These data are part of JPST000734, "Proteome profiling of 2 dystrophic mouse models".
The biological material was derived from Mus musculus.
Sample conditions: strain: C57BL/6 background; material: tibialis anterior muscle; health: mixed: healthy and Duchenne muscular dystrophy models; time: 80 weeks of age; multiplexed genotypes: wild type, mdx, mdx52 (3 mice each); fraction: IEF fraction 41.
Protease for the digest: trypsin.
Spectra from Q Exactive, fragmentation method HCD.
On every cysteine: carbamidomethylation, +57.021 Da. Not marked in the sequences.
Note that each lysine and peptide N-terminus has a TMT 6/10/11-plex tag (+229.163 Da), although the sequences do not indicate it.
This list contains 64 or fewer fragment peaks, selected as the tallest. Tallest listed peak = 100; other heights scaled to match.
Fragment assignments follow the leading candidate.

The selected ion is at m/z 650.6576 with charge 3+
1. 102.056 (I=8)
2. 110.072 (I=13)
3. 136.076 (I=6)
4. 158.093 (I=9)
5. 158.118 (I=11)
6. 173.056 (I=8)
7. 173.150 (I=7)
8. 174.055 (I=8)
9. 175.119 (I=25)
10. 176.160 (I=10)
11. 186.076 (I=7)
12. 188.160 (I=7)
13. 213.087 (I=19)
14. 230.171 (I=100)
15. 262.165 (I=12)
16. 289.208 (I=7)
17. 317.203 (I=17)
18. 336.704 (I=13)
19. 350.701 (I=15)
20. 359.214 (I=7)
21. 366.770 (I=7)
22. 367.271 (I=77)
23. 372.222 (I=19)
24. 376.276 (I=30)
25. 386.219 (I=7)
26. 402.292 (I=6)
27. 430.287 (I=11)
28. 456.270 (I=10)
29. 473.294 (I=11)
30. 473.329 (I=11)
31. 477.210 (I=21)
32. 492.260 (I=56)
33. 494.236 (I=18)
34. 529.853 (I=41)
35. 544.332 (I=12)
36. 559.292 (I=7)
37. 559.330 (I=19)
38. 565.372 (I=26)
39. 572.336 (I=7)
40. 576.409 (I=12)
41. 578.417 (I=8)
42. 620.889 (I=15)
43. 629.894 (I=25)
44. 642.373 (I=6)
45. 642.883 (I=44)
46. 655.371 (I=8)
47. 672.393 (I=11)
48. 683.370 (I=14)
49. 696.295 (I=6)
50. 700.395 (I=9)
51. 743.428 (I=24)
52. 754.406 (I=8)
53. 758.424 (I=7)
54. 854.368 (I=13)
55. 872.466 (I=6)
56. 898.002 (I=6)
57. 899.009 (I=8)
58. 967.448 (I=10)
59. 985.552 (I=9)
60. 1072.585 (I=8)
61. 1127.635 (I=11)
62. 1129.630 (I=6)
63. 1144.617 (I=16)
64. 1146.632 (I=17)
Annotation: 102.06 [imm(E)], 158.09 [y1-NH3], 175.12 [y1], 230.17 [cleaved tag], 350.70 [b4^2], 386.22 [b5^2], 477.21 [y3-NH3], 492.26 [b7^2], 494.24 [y3], 572.34 [b3], 683.37 [b4-NH3], 696.30 [y5], 700.40 [b4], 754.41 [b5-NH3], 854.37 [y7], 967.45 [y8]
Sequences that fit:
- REGQAPDLGTSDW[Dioxidation]TR (prob. 90%)
Calculated monoisotopic mass: 1948.9442 Da | Error: +3.5 ppm | Intensity explained: 32% | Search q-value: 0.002 | Protein: Microtubule-associated protein tau (Mapt, P10637) | Protein's organism: Mus musculus | Measured neutral mass: 1948.951 Da | Residues the ladder does not order: R1-G3, P6-D7, G9-T10, S11-D12, W13-T14